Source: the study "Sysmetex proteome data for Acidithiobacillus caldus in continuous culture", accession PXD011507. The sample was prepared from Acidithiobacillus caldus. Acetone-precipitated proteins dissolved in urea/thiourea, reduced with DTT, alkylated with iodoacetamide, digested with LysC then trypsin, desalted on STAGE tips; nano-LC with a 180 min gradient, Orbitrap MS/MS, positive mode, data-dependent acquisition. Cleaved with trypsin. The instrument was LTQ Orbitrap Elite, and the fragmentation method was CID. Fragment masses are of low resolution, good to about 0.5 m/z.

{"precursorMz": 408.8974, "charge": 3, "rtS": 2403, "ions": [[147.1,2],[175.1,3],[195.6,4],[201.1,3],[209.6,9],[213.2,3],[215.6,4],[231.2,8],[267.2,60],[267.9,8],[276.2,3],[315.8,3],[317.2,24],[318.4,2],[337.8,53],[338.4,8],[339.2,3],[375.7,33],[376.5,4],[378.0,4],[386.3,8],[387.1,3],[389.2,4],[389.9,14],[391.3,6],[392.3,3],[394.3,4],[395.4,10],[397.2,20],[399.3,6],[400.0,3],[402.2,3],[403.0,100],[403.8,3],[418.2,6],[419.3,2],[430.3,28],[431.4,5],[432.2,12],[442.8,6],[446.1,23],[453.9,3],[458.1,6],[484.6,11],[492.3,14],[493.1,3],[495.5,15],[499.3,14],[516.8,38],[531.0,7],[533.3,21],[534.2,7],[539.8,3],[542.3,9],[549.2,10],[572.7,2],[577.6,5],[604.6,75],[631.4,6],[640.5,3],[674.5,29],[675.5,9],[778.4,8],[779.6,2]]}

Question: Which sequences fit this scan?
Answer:
* QLGHDPFIVAK, probability 99%

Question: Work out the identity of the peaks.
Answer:
y1	147.1
b5-18^2+	267.2
b5^2+	276.2
y3	317.2
y6^2+	337.8
y7-18^2+	386.3
y7^2+	395.4
precursor-18^3+	403.0
y4	430.3
y4 isotope	431.4
y9^2+	492.3
b9-18^2+	495.5
b5-18	533.3
b5-18 isotope	534.2
y10^2+	549.2
y6	674.5
y6 isotope	675.5

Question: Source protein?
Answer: Pyruvate kinase (BAE30_14295, A0A1E7YSB5), residues 230 to 240; number of other genes with the same peptide: 1.

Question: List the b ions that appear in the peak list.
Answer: b5.

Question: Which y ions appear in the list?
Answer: y1, y3, y4, y6, y7, y9 and y10.

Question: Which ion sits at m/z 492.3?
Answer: mz=492.3; ion=y9^2+; description=the last 9 residues (GHDPFIVAK), charge 2+